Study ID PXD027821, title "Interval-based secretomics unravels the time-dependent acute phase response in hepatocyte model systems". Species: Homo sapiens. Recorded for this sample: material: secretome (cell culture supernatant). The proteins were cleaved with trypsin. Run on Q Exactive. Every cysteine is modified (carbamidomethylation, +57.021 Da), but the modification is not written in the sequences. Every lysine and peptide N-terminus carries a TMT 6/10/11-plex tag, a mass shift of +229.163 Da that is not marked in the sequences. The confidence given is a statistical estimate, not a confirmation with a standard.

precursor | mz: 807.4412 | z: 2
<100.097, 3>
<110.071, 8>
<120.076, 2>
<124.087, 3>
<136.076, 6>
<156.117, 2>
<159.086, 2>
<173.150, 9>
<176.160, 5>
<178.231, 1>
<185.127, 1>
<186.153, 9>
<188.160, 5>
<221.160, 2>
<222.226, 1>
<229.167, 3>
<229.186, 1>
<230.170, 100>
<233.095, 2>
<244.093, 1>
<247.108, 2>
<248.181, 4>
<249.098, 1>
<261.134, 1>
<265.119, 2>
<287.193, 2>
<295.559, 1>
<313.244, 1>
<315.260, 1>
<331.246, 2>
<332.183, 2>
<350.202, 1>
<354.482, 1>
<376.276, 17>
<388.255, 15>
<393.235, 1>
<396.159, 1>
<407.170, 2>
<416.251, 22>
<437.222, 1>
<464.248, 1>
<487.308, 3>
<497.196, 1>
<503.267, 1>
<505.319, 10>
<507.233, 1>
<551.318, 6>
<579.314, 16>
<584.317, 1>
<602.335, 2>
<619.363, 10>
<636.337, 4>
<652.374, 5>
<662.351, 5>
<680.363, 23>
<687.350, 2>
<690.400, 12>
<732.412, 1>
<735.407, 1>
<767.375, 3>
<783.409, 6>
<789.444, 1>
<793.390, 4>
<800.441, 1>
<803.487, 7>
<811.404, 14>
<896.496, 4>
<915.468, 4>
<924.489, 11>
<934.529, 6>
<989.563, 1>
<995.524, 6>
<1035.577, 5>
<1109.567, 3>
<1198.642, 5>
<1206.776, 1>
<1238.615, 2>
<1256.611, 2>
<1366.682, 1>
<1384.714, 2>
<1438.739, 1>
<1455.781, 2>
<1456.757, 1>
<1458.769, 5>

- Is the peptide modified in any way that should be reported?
  Modifications to report: none.

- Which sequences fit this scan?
  WYTMLANEK
Reliability: 0.99

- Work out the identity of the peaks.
  - Y immonium, 136.076
- whole tag, 230.170
- internal-TM, 233.095
- internal-NE, 244.093
- internal-YT-H2O, 247.108
- internal-YT, 265.119
- y1, 376.276
- a1, 388.255
- internal-YTM, 396.159
- b1, 416.251
- y2-H2O, 487.308
- y2, 505.319
- a2, 551.318
- b2, 579.314
- y3-NH3, 602.335
- y3, 619.363
- a3, 652.374
- b3-H2O, 662.351
- b3, 680.363
- y4, 690.400
- a4, 783.409
- b4-H2O, 793.390
- y5, 803.487
- b4, 811.404
- a5, 896.496
- b5, 924.489
- y6, 934.529
- b6, 995.524
- y7, 1035.577
- b7, 1109.567
- y8, 1198.642
- b8, 1238.615

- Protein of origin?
  SPRY domain-containing protein 4 (SPRYD4, Q8WW59), residues 131 to 139.